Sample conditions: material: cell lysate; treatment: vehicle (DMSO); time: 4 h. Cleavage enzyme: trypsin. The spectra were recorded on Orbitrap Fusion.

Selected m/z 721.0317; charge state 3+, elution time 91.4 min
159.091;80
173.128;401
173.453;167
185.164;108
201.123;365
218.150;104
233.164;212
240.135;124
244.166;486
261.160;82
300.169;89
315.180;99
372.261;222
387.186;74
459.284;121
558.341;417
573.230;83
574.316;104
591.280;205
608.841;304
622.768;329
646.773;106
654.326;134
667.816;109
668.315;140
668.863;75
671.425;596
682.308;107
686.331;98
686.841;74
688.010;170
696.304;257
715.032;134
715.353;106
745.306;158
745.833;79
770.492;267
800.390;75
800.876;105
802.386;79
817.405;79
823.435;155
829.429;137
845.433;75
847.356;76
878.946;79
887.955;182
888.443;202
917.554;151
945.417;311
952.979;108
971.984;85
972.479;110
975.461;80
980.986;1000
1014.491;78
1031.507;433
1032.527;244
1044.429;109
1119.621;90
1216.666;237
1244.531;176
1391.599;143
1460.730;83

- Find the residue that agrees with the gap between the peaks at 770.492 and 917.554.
  A difference of 147.062 is observed; it matches phenylalanine (F), residue mass 147.068.

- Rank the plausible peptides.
  VTGEEGKEDPSDFVLWKPK, probability 99%

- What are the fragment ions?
  244.166: y2, 372.261: y3, 558.341: y4, 671.425: y5, 770.492: y6, 917.554: y7, 459.284: y7^2, 1119.621: y9, 1216.666: y10, 608.841: y10^2, 1460.730: y12, 823.435: y14^2, 887.955: y15^2, 980.986: y17^2, 654.326: y17^3, 1031.507: y18^2, 688.010: y18^3, 201.123: b2, 387.186: b4, 945.417: b9, 1244.531: b12, 622.768: b12^2, 1391.599: b13, 696.304: b13^2, 745.833: b14^2, 802.386: b15^2, 878.946: y15-H2O^2, 971.984: y17-H2O^2, 972.479: y17-NH3^2, 240.135: b3-H2O, 173.128: a2, 715.032: precursor-H2O^3, 715.353: precursor-NH3^3, 300.169: int. LW, 315.180: int. WK, 159.091: imm. W